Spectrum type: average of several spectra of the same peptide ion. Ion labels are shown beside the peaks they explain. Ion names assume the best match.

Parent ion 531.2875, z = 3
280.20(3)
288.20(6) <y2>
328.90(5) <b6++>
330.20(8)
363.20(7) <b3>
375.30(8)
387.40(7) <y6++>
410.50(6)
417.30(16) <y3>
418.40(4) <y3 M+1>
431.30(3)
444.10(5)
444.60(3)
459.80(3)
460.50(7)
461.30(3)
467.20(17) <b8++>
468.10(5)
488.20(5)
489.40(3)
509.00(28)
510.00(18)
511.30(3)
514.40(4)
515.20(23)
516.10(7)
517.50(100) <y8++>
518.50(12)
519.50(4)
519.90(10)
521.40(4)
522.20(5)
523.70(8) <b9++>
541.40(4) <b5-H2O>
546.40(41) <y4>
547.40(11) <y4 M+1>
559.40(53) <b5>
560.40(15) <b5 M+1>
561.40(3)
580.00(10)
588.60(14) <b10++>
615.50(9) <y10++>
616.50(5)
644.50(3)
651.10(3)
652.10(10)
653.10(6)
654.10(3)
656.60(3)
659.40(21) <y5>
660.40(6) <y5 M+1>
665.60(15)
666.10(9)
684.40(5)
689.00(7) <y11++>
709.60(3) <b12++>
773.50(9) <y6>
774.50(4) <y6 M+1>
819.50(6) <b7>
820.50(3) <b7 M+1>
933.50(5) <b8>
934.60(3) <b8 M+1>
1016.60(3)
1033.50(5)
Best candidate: KSFPVPYNLEELR (0.99)
Molecular formula: C74H114N18O21
Theoretical neutral mass: 1590.8406 Da
Intensity explained: 59%
Cleavages seen: 10 of 12
Protein match: UDP-glucuronosyltransferase 1A6 (Ugt1a6, P08430)
Residues: 75-87
Organism: Rattus norvegicus
Order not fixed by the main ion series: K1-S2, P4-V5

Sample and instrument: Species: Rattus norvegicus. Precursors were fragmented using CID. Fragment masses are of low resolution, good to about 0.5 m/z.